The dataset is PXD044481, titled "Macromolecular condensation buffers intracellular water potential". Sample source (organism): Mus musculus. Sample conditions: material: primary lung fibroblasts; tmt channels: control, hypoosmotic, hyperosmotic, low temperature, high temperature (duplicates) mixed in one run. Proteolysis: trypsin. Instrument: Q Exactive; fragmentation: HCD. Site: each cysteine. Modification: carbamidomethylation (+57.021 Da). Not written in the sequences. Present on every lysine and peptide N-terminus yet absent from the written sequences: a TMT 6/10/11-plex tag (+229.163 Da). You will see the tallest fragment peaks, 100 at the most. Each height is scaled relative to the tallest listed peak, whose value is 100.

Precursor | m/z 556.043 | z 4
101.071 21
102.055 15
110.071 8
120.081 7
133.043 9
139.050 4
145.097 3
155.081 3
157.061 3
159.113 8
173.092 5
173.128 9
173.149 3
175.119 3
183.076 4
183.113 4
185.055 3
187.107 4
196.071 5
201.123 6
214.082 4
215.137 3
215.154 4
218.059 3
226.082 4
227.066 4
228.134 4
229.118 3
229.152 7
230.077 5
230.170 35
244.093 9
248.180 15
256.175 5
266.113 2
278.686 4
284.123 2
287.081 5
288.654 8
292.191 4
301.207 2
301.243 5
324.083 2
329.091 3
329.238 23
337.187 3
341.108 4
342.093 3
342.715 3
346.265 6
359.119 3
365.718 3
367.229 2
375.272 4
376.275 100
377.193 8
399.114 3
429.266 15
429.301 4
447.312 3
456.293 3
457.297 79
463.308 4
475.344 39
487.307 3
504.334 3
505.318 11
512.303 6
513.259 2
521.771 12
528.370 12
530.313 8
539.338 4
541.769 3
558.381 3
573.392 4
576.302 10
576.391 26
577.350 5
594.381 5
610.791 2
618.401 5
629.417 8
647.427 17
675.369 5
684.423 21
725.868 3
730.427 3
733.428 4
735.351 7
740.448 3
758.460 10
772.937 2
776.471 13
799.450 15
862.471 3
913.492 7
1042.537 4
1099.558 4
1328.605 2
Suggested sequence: VQVQDNEGCSVEATVK [near certain, 99%]
Modifications: only the fixed ones; Backbone bonds with an ion: 12 of 15; From protein: Filamin-A (Flna, Q8BTM8); Species: Mus musculus; Order taken from the database: V3-Q4, C9-V11
Peak labels: 376.275 -> y1; 457.297 -> b2; 475.344 -> y2; 230.170 -> intact tag; 576.391 -> y3; 329.238 -> b1; 684.423 -> b4; 101.071 -> imm. Q; 647.427 -> y4; 102.055 -> imm. E; 429.266 -> y6-H2O^2; 799.450 -> b5; 776.471 -> y5; 528.370 -> a3; 758.460 -> y5-H2O; 133.043 -> imm. C(cam); 173.128 -> TV-CO internal; 244.093 -> QD internal; 159.113 -> SV-CO internal; 629.417 -> y4-H2O; 913.492 -> b6; 201.123 -> TV internal; 301.243 -> a1; 230.077 -> DN internal; 173.092 -> AT internal; 1099.558 -> b8; 429.301 -> a2; 183.113 -> TV-H2O internal; 539.338 -> b3-NH3; 187.107 -> SV internal; 1042.537 -> b7; 341.108 -> DNE-H2O internal; 228.134 -> QV internal; 229.118 -> VE internal; 218.059 -> GC internal; 145.097 -> AT-CO internal; 155.081 -> AT-H2O internal; 558.381 -> y3-H2O; 359.119 -> DNE internal; 1328.605 -> b10-H2O